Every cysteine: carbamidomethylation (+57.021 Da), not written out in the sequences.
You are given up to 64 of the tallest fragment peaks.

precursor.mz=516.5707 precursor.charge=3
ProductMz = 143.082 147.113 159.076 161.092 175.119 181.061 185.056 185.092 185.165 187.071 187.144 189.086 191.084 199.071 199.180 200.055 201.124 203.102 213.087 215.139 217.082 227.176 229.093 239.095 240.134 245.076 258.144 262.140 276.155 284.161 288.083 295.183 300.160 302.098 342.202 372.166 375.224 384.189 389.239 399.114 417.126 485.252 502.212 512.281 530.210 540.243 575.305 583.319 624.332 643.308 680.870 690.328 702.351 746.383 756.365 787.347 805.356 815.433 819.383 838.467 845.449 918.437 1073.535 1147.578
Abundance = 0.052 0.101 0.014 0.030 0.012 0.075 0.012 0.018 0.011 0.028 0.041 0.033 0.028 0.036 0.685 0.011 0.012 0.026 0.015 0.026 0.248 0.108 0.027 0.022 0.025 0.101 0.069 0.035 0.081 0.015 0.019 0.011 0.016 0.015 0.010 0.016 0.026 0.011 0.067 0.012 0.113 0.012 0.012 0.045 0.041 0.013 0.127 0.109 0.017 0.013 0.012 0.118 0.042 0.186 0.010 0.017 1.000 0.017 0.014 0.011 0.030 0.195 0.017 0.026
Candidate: DEETGGNVYAHLDK, 99%
Mods: none
Share of listed intensity explained: 22%
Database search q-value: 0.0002
From protein: Probable coatomer subunit gamma (copg-1, Q22498)
Protein positions: 7-20
Measured neutral mass: 1546.690 Da
Order not fixed by the main ion series: D1-E2, E3-T4, G5-N7
Annotated peaks:
147.113: y1
217.082: a2
229.093: internal-GGN
245.076: b2
262.140: y2
372.166: internal-YAH
375.224: y3
485.252: internal-YAHL
512.281: y4
583.319: y5
643.308: y12-H2O++
746.383: y6
845.449: y7
1073.535: y10

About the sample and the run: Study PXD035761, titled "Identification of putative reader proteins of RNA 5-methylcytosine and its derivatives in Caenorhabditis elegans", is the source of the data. The sample was obtained from Caenorhabditis elegans. Experimental condition: material: whole worm lysate, RNA bait pulldown; time: gravid adult; medium: NGM plates with E. coli HB101. Cleavage enzyme: trypsin. Spectra were acquired on Q Exactive. The peak lists were processed by MaxQuant, which moves fragments of known charge to their 1+ m/z.